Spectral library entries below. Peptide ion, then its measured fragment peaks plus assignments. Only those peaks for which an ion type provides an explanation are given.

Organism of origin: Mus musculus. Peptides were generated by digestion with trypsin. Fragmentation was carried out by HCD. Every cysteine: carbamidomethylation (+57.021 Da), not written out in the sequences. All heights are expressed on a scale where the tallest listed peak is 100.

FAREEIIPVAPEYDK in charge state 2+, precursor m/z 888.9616
101.108 2 immonium K
102.056 3 immonium E
120.081 12 immonium F
129.102 32 y1-18
130.086 24 y1-17
136.076 32 immonium Y
141.102 3 internal-AP-28
147.113 50 y1
169.097 5 internal-AP
169.133 10 internal-PV-28
197.129 9 internal-PV
199.108 21 internal-PE-28
219.113 3 b2
227.103 69 internal-PE
244.129 3 y2-18
245.113 3 y2-17
262.140 53 y2
268.165 22 internal-PVA
279.097 2 internal-YD
298.140 13 internal-APE
358.186 5 b3-17
375.214 9 b3
390.166 21 internal-PEY
407.192 3 y3-18
425.203 77 y3
478.763 5 b8(2+)
487.229 4 b4-17
494.262 3 internal-PVAPE
505.193 47 internal-PEYD
536.236 9 y4-18
554.242 4 y4
605.301 3 a5
633.298 39 b5
651.298 100 y5
704.327 3 y6-18
718.389 8 a6
722.337 26 y6
729.355 4 b6-17
746.382 41 b6
831.472 40 a7
842.443 4 b7-17
859.467 79 b7
918.456 35 y8
956.521 11 b8
1027.590 39 a9
1055.588 26 b9
1098.630 60 a10
1126.627 54 b10
1324.718 11 a12
1352.731 17 b12
1630.805 10 b14
Probability: 0.99